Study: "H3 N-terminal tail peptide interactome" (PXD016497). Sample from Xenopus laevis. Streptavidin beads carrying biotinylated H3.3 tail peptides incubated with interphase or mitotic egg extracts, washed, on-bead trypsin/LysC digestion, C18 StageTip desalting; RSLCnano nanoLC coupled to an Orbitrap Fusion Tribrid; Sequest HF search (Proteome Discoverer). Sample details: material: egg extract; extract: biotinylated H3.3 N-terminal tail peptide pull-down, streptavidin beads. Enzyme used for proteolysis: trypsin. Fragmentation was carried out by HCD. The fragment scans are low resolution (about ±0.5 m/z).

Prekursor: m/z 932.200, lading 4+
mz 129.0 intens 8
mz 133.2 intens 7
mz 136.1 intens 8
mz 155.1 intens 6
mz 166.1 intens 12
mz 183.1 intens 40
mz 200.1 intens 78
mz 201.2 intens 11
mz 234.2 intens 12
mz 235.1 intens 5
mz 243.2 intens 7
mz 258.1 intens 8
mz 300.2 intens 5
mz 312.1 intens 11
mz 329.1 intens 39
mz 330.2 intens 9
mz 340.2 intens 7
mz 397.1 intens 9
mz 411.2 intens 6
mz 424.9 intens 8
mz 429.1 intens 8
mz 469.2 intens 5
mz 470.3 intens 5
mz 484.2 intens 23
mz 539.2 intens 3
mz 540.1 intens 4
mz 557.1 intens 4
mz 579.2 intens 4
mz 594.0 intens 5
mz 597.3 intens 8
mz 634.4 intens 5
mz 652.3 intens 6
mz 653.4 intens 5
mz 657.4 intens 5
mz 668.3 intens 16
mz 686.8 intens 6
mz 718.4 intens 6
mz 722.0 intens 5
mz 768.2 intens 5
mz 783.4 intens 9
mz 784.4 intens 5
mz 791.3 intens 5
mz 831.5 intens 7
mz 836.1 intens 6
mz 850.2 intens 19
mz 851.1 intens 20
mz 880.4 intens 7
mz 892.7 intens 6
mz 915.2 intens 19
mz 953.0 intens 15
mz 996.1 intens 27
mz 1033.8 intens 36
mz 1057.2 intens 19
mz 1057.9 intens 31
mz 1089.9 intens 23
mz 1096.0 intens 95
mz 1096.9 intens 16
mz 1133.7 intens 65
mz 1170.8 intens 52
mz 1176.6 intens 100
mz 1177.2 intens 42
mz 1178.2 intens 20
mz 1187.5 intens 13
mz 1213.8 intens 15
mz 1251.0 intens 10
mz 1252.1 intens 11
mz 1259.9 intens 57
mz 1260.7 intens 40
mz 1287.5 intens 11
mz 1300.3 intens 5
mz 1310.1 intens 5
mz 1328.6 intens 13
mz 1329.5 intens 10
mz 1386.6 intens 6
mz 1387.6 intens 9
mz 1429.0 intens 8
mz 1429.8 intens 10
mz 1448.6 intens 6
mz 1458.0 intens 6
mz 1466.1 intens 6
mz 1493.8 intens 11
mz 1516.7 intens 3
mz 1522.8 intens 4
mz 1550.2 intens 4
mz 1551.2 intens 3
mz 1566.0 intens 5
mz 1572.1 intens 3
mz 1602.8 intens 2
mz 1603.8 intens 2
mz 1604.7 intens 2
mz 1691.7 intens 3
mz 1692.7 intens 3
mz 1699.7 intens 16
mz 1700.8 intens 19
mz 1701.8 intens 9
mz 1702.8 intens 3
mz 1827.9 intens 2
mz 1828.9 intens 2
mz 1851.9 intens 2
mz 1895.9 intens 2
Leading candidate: AQELDALENSHPIEVSVGHPSEVDEIFDAISYSK
Probability: 99%
Other possibilities: none
Chemical formula: C163H249N41O59 | Calculated mass: 3724.7744 Da | Bonds covered: 21 of 33 | Neutral mass: 3724.771 Da
Peak annotations: 1176.6 = y32^3+, 1096.0 = y30^3+, 200.1 = b2, 1133.7 = y31^3+, 1259.9 = y23^2+, 1170.8 = b22^2+, 183.1 = b2-NH3, 329.1 = b3, 1033.8 = y28^3+, 996.1 = y27^3+, 484.2 = y4, 1089.9 = y20^2+, 915.2 = y25^3+, 1057.2 = y29^3+, 1700.8 = y15 M+1, 668.3 = y6, 1699.7 = y15, 953.0 = y26^3+, 1328.6 = y24^2+, 234.2 = y2, 312.1 = b3-NH3, 1287.5 = y11 or b12-H2O, 1251.0 = y23-NH3^2+ or y23-H2O^2+, 397.1 = y3, 783.4 = y7, 129.0 = y1-H2O, 1429.0 = y26^2+, 136.1 = imm(Y), 597.3 = y5, 1386.6 = y12, 784.4 = y7 M+1, 557.1 = b5, 1550.2 = y28^2+, 540.1 = b5-NH3, 579.2 = y5-H2O, 539.2 = b5-H2O, 1827.9 = y33^2+, 1603.8 = y14 M+1, 1602.8 = y14